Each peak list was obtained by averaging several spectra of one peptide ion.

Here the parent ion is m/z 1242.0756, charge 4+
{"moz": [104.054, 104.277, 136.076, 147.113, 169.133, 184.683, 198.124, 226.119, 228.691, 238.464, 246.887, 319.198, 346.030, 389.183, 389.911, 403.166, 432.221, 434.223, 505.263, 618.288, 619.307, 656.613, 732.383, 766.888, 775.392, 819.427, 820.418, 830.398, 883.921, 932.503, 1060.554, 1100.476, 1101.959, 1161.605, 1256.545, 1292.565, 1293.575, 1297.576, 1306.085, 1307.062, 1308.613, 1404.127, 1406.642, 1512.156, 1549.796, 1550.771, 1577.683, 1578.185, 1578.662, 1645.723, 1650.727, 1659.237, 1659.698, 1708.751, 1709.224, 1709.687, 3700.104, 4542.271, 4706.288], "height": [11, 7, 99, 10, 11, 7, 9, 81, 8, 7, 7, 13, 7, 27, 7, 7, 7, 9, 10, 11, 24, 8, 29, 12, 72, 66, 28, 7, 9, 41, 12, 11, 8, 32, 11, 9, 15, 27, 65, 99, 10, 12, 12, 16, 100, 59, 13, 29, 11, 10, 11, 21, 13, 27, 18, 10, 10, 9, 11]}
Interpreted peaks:
- Imm-M, 104.054
- Imm-Y, 136.076
- y1, 147.113
- internal PQ-CO, 198.124
- internal PQ, 226.119
- y3, 319.198
- internal PQY, 389.183
- internal C(cam)LE, 403.166
- y4, 434.223
- y5, 505.263
- internal PQYTQ, 618.288
- y6, 619.307
- y7, 732.383
- y14-NH3 2+, 766.888
- y14 2+, 775.392
- y8, 819.427
- y8 M+1, 820.418
- y9, 932.503
- y10, 1060.554
- y11, 1161.605
- b22-H2O 2+, 1297.576
- b27 2+, 1512.156
- y14, 1549.796
- b28 2+, 1577.683
- b28 2+ M+1, 1578.185
- b28 2+ M+2, 1578.662
- b29-NH3 2+, 1650.727
- b29 2+, 1659.237
- b30 2+, 1708.751
Leading candidate: EC(cam)TN(deam)PAYHYEVNC(cam)LEYRPGTGVPVTGGMYVPQYTQLSLNADTAK (tentative); EC(cam)TNPAYHYEVN(deam)C(cam)LEYRPGTGVPVTGGMYVPQYTQLSLNADTAK (tentative)
Too few site-determining ions to place the modification firmly.
Protein: Putative lipoprotein AcfD homolog (yghJ, P0CK95) | Position in protein: 865-908 | Organism: Escherichia coli

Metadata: The material is from Escherichia coli. The method of fragmentation was HCD.